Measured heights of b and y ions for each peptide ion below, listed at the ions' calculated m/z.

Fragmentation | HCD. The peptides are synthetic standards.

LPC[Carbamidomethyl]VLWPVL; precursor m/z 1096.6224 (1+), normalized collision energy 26
470.243: 0.466 b4
514.302: 0.291 y4
583.327: 0.406 b5
769.407: 1.000 b6
866.459: 0.099 b7
965.528: 0.566 b8

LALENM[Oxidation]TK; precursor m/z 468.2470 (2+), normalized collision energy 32
147.113: 0.032 y1
185.128: 0.785 b2
248.160: 0.077 y2
298.213: 0.044 b3
376.186: 0.132 y6(2+)
395.196: 0.122 y3
411.705: 0.012 y7(2+)
509.239: 0.492 y4
638.281: 0.681 y5
751.365: 1.000 y6
822.403: 0.587 y7

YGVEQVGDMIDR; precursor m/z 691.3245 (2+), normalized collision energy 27
175.119: 0.098 y1
221.092: 0.292 b2
290.146: 0.092 y2
320.160: 0.192 b3
403.230: 0.044 y3
449.203: 0.173 b4
467.227: 0.031 y8(2+)
531.748: 0.027 y9(2+)
534.270: 0.139 y4
577.262: 0.127 b5
581.282: 0.037 y10(2+)
609.793: 0.014 y11(2+)
649.297: 0.089 y5
676.330: 0.114 b6
706.319: 1.000 y6
733.352: 0.009 b7
805.387: 0.528 y7
848.378: 0.021 b8
933.446: 0.405 y8
979.419: 0.007 b9
1062.488: 0.453 y9
1092.503: 0.011 b10
1161.557: 0.048 y10
1207.530: 0.014 b11
1218.578: 0.087 y11

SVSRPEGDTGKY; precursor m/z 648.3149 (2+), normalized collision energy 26
182.081: 0.076 y1
187.108: 0.119 b2
310.176: 0.151 y2
367.198: 0.112 y3
430.241: 0.191 b4
465.220: 0.031 b9(2+)
468.245: 0.552 y4
493.731: 0.027 b10(2+)
511.749: 0.014 y9(2+)
555.265: 0.096 y10(2+)
557.778: 0.630 b11(2+)
583.272: 0.024 y5
604.799: 0.016 y11(2+)
640.294: 0.179 y6
656.336: 0.172 b6
713.358: 0.029 b7
828.385: 0.912 b8
866.389: 0.096 y8
929.432: 0.529 b9
986.454: 1.000 b10
1109.522: 0.095 y10
1114.549: 0.105 b11

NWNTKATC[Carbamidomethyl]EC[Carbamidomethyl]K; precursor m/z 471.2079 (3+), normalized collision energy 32
147.113: 0.204 y1
298.612: 0.046 y4(2+)
301.130: 0.157 b2
307.143: 0.724 y2
349.136: 0.072 y5(2+)
384.654: 0.011 y6(2+)
415.172: 0.018 b3
436.186: 0.172 y3
448.702: 0.322 y7(2+)
499.226: 0.408 y8(2+)
516.220: 0.019 b4
553.240: 0.018 b9(2+)
556.247: 0.869 y9(2+)
596.217: 0.459 y4
633.255: 0.017 b10(2+)
649.287: 0.149 y10(2+)
697.264: 0.581 y5
768.302: 1.000 y6
896.396: 0.220 y7
997.444: 0.088 y8
1111.487: 0.036 y9

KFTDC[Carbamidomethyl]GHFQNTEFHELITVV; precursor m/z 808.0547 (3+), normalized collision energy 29
118.086: 0.585 y1
217.155: 0.756 y2
423.682: 0.305 b7(2+)
492.245: 0.241 b4
497.216: 0.133 b8(2+)
561.245: 0.158 b9(2+)
806.846: 0.327 b13(2+)
846.356: 0.258 b7
875.376: 0.462 b14(2+)
939.897: 1.000 b15(2+)
996.439: 0.979 b16(2+)
1052.981: 0.621 b17(2+)
1103.505: 0.268 b18(2+)

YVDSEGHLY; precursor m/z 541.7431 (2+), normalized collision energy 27
182.081: 0.026 y1
263.139: 0.257 b2
295.165: 0.016 y2
378.166: 0.056 b3
394.664: 0.015 b7(2+)
432.224: 0.048 y3
451.206: 0.014 b8(2+)
460.211: 0.012 y8(2+)
465.198: 0.011 b4
489.246: 0.063 y4
618.288: 0.047 y5
705.320: 0.145 y6
788.321: 0.025 b7
820.347: 1.000 y7
901.405: 0.028 b8
919.416: 0.167 y8

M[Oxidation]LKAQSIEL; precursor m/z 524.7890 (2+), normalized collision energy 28
132.102: 0.394 y1
261.145: 0.253 y2
338.178: 0.224 b6(2+)
389.222: 0.044 b3
394.720: 0.074 b7(2+)
459.242: 0.168 b8(2+)
460.259: 0.053 b4
461.261: 0.030 y4
588.317: 0.210 b5
589.319: 0.085 y5
675.349: 0.894 b6
788.433: 1.000 b7
917.476: 0.398 b8